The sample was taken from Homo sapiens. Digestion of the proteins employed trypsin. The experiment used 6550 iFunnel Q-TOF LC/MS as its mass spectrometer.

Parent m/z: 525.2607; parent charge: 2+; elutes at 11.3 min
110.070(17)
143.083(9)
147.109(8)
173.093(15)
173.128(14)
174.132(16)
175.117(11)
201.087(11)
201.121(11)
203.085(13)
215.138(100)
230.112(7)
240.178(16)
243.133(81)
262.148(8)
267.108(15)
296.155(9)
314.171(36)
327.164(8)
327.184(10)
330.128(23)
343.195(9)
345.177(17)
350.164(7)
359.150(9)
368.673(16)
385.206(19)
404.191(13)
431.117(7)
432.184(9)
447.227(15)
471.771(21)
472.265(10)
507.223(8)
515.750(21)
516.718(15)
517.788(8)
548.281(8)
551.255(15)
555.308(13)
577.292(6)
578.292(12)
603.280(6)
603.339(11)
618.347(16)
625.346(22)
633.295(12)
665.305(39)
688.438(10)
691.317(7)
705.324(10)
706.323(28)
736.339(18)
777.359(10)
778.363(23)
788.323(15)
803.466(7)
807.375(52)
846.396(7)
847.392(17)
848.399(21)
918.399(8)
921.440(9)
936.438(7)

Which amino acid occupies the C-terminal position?
Residue: arginine (R).

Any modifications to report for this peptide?
Modifications to report: none.

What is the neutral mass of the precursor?
From (m/z − 1.00728) × 2 we get 1048.507 Da.

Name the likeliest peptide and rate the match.
IEAASMSGAGR
Confidence: 90%
Competing matches: none

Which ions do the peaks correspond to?
| m/z | ion |
|---|---|
| 143.083 | internal AA |
| 173.093 | internal EA-CO |
| 175.117 | y1 |
| 201.087 | internal EA |
| 215.138 | a2 |
| 230.112 | internal AAS |
| 243.133 | b2 |
| 314.171 | b3 |
| 368.673 | y8^2 |
| 385.206 | b4 |
| 404.191 | y9^2 |
| 447.227 | y5 |
| 603.280 | b6 |
| 665.305 | y7 |
| 736.339 | y8 |
| 807.375 | y9 |
| 918.399 | y10-H2O |

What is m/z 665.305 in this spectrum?
Ion y7 is the peak at m/z 665.305: the last 7 residues (SMSGAGR), charge 1+.

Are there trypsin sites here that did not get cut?
Count: 0.